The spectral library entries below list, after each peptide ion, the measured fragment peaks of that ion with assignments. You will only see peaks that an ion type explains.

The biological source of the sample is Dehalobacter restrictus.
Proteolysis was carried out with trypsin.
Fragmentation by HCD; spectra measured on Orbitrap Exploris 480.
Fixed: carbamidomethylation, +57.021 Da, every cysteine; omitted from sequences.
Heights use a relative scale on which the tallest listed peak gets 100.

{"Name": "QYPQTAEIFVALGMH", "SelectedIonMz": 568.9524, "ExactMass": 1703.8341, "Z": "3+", "masses": [110.07, 120.08, 136.08, 143.12, 156.08, 171.11, 201.09, 219.15, 226.12, 242.15, 247.14, 264.13, 287.12, 292.13, 309.16, 327.17, 344.14, 398.20, 457.22, 527.25, 528.26, 600.28, 601.26, 618.29, 627.33, 640.33, 671.31, 774.40, 800.36, 818.37, 913.44, 914.43, 931.45], "heights": [22, 100, 17, 9, 75, 5, 5, 13, 15, 10, 5, 9, 14, 5, 11, 12, 30, 6, 28, 25, 46, 5, 5, 4, 27, 7, 5, 16, 15, 20, 7, 5, 10], "ion": ["immonium H", "immonium F", "immonium Y", "int(VA-CO)", "y1", "int(VA)", "int(AE)", "int(FV-CO)", "int(PQ)", "int(ALG)", "int(FV)", "a2", "y2", "b2", "int(PQT-H2O)", "int(PQT)", "y3", "int(PQTA)", "y4", "int(PQTAE)", "y5", "b5-H2O", "b5-NH3", "b5", "y6", "int(PQTAEI)", "b6-H2O", "y7", "b7-H2O", "b7", "b8-H2O", "b8-NH3", "b8"]}
ID confidence: confident, 99%

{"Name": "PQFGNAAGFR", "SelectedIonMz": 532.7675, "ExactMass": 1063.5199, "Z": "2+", "masses": [112.09, 120.08, 129.07, 158.09, 172.07, 175.12, 198.12, 226.12, 243.11, 248.14, 276.13, 305.16, 322.19, 362.18, 373.19, 379.21, 390.18, 433.22, 450.25, 504.25, 521.28, 524.25, 527.23, 618.30, 635.33, 675.32, 692.35, 822.39, 839.41, 950.45, 967.47], "heights": [2, 8, 2, 3, 2, 11, 21, 47, 2, 3, 2, 2, 1, 3, 4, 9, 2, 3, 10, 1, 11, 5, 2, 2, 7, 4, 42, 5, 100, 21, 26], "ion": ["immonium R-NH3", "immonium F", "int(AG)", "y1-NH3", "int(GN)", "y1", "a2", "b2", "int(GNA)", "int(QF-CO)", "int(QF)", "y2-NH3", "y2", "y3-NH3", "b3", "y3", "int(FGNA)", "y4-NH3", "y4", "y5-NH3", "y5", "precursor-NH3++", "b5-NH3", "y6-NH3", "y6", "y7-NH3", "y7", "y8-NH3", "y8", "y9-NH3", "y9"]}
ID confidence: confident, 99%

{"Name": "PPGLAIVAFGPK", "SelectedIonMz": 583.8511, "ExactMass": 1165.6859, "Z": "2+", "masses": [120.08, 127.09, 129.10, 130.09, 143.12, 147.11, 155.08, 157.13, 167.12, 171.11, 185.13, 195.11, 226.15, 242.15, 244.17, 252.13, 268.17, 283.18, 284.20, 301.19, 337.22, 339.20, 355.23, 365.22, 408.26, 436.26, 448.25, 452.29, 519.29, 521.34, 535.32, 549.34, 551.35, 618.36, 620.41, 648.41, 691.45, 719.44, 731.44, 802.48, 838.52, 866.51, 915.56, 923.53, 972.59, 1069.64], "heights": [13, 15, 12, 3, 4, 9, 68, 4, 8, 3, 4, 10, 12, 4, 38, 9, 39, 4, 3, 44, 15, 38, 6, 15, 5, 16, 31, 18, 38, 6, 71, 15, 9, 56, 2, 13, 3, 16, 57, 88, 3, 4, 32, 7, 100, 93], "ion": ["immonium F", "int(PG-CO)", "y1-H2O", "y1-NH3", "int(GL-CO)", "y1", "int(PG)", "int(LA-CO)", "a2", "int(GL)", "int(LA)", "b2", "y2-H2O", "int(GLA)", "y2", "b3", "int(PGL)", "y3-H2O", "int(AIV)", "y3", "a4", "int(PGLA)", "int(GLAI)", "b4", "a5", "b5", "y4", "int(PGLAI)", "y5", "a6", "y11++", "b6", "int(PGLAIV)", "y6", "a7", "b7", "a8", "b8", "y7", "y8", "a9", "b9", "y9", "b10", "y10", "y11"]}
ID confidence: confident, 99%

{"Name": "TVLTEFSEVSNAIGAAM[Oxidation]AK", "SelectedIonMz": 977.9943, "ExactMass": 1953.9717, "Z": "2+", "masses": [120.08, 129.10, 130.09, 147.11, 173.13, 185.17, 187.14, 197.13, 201.12, 213.09, 213.16, 215.14, 218.15, 229.12, 231.10, 314.21, 326.17, 344.18, 378.17, 397.24, 415.26, 436.22, 507.26, 526.29, 564.28, 677.36, 748.40, 862.44, 949.48, 1048.54, 1093.55, 1177.59, 1264.62, 1411.69, 1540.74, 1641.78], "heights": [35, 21, 9, 16, 64, 9, 12, 15, 100, 11, 9, 32, 12, 9, 17, 26, 25, 13, 15, 20, 13, 34, 13, 25, 91, 30, 17, 25, 71, 41, 9, 21, 63, 44, 15, 12], "ion": ["immonium F", "y1-H2O", "y1-NH3", "y1", "a2", "int(VL-CO)", "int(LT-CO)", "int(LT-H2O)", "b2", "int(TE-H2O)", "int(VL)", "int(LT)", "y2", "int(EV)", "int(TE)", "b3", "int(LTE-H2O)", "int(LTE)", "int(TEF)", "b4-H2O", "b4", "y4", "y5", "b5-H2O", "y6", "y7", "y8", "y9", "y10", "y11", "b10", "y12", "y13", "y14", "y15", "y16"]}
ID confidence: confident, 99%

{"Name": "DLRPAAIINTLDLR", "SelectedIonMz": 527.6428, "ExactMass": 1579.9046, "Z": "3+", "masses": [157.13, 175.12, 185.13, 187.14, 197.13, 200.14, 201.12, 215.14, 216.10, 228.13, 229.12, 288.20, 312.68, 357.20, 385.22, 403.23, 516.31, 553.31, 596.35, 617.36, 624.35, 709.43, 713.39, 714.38, 731.40, 737.43, 822.52, 826.48, 827.46, 844.49, 850.52, 964.56], "heights": [6, 16, 3, 6, 4, 3, 55, 7, 4, 5, 30, 72, 4, 3, 8, 18, 18, 8, 15, 25, 78, 45, 18, 25, 54, 100, 9, 5, 26, 15, 11, 5], "ion": ["int(AI-CO)", "y1", "int(AI)", "int(TL-CO)", "int(TL-H2O)", "int(IN-CO)", "a2", "int(TL)", "int(NT)", "int(IN)", "b2", "y2", "b6++", "y6-H2O++", "b3", "y3", "y4", "b5", "a6", "y5", "b6", "a7", "y6-H2O", "y6-NH3", "y6", "b7", "a8", "y7-H2O", "y7-NH3", "y7", "b8", "b9"]}
ID confidence: confident, 99%